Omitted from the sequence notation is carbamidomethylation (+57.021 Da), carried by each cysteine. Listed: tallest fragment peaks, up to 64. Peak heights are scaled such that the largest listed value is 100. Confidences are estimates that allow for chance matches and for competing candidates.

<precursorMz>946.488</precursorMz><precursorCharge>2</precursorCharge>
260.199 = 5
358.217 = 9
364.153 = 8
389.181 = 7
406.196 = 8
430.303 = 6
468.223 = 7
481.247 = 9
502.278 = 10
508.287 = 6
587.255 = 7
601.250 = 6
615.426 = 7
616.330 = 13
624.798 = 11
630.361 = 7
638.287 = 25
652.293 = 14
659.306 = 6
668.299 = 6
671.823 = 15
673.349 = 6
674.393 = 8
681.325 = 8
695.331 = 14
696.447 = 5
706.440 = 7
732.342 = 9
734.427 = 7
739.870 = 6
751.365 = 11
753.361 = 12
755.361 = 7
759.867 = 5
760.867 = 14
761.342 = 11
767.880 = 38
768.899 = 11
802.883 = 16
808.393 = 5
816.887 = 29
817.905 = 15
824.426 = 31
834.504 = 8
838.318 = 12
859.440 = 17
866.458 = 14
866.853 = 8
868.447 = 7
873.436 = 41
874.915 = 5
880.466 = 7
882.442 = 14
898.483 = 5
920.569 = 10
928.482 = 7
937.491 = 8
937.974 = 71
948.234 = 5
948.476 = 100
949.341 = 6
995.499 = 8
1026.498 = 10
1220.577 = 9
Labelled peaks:
260.199 → y(2) +LK
430.303 → y(4) +GL
767.880 → y(14)²⁺
824.426 → y(15)²⁺ +I
358.217 → b(3) +MII
502.278 → b(5) +GS
753.361 → b(7) +NH
866.458 → b(8) +I
995.499 → b(9) +E
816.887 → b(15)²⁺
873.436 → b(16)²⁺ +L
880.466 → y(8)-NH3
808.393 → b(15)-NH3²⁺
937.491 → p-H2O²⁺
937.974 → p-NH3²⁺
Proposed peptide: MIIGSNHIESHNEGLLK (very high, 99%)
Mods: none; Explained intensity: 35%; Bonds covered: 9 of 16; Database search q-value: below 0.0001

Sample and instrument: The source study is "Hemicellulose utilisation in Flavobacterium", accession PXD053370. Species of origin: Flavobacterium sp. F52. Experimental condition: strain: DSM2064 (UW101); material: whole cells; medium: minimal A medium with xyloglucan. The proteins had been digested by trypsin. The data come from Orbitrap Fusion.